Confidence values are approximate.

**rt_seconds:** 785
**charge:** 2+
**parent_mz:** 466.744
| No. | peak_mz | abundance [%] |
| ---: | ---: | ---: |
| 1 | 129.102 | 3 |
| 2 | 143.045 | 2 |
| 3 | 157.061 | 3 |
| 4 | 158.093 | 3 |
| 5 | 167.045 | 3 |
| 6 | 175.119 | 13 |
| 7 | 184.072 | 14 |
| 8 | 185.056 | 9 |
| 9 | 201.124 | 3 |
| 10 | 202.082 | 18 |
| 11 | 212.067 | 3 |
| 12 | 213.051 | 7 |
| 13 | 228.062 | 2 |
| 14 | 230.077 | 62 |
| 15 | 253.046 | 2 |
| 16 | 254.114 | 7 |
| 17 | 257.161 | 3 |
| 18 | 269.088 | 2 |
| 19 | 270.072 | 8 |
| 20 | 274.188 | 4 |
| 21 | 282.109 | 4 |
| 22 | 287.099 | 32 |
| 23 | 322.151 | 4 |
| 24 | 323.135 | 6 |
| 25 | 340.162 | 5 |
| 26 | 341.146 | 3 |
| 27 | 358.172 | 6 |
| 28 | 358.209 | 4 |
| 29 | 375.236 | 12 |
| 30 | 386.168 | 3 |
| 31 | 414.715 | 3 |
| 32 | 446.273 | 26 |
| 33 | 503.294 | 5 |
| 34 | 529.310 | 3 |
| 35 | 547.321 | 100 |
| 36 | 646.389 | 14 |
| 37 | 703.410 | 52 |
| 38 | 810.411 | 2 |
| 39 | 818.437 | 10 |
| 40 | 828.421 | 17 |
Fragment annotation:
175.119 → y1
274.188 → y2
375.236 → y3
446.273 → y4
547.321 → y5
646.389 → y6
703.410 → y7
818.437 → y8
230.077 → b2
287.099 → b3
386.168 → b4
158.093 → y1-NH3
257.161 → y2-NH3
358.209 → y3-NH3
529.310 → y5-H2O
212.067 → b2-H2O
213.051 → b2-NH3
269.088 → b3-H2O
270.072 → b3-NH3
202.082 → a2
358.172 → a4
201.124 → int VT
Call: NDGVTATVR (secure, 99%)
Calculated mass: 931.4723 Da
Matched intensity: 80%
Bond coverage: 8 of 8
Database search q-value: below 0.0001
Measured neutral mass: 931.473 Da
Order taken from the database: none

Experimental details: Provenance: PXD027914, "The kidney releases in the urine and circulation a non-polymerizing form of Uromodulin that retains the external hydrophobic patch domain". Recorded for this sample: organism: Homo sapiens; method: Orbitrap Fusion Lumos, trypsin digest, EThcD. Protease: trypsin. Fragment ions were generated by HCD.